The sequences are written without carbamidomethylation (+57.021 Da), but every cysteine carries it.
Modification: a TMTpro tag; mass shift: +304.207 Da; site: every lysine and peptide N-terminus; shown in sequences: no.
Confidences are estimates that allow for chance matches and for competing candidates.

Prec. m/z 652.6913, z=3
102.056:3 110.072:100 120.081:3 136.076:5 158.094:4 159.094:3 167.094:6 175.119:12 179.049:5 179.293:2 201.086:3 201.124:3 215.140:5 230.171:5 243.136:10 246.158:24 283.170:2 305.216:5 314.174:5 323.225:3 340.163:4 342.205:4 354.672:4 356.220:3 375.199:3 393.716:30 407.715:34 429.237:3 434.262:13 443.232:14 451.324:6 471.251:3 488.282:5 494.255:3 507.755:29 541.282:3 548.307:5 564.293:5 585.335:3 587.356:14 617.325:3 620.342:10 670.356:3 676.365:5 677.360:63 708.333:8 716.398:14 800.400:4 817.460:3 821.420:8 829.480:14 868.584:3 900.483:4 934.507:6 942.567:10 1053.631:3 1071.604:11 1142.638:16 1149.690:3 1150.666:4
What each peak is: y1 175.12; y2 246.16; y3 375.20; y4 488.28; y5 587.36; y6 716.40; y7 829.48; y8 942.57; y9 1071.60; y10 1142.64; b1 434.26; b2 620.34; b3 677.36; b4^2 407.72; b5^2 443.23; b6^2 507.76; b7^2 564.29; y1-NH3 158.09; int(AE) 201.09; int(EL-CO) 215.14; int(EL) 243.14; int(AEL) 314.17; int(LEV) 342.21; int(ELL) 356.22; int(EVLE) 471.25; immonium E 102.06; immonium H 110.07; immonium W 159.09; intact tag 305.22
Proposed peptides:
1) EWGHAELLEVLEAR (almost certain, 99%)
Formula: C82[13C]7H139N21[15N]2O26
Intensity explained: 74%
Cleavages seen: 13 of 13
Precursor neutral mass: 1955.052 Da

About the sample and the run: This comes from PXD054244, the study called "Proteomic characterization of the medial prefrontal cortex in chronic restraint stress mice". Sample species: Mus musculus. Sample conditions: material: medial prefrontal cortex. The proteins had been digested by trypsin. The data come from Orbitrap Fusion Lumos.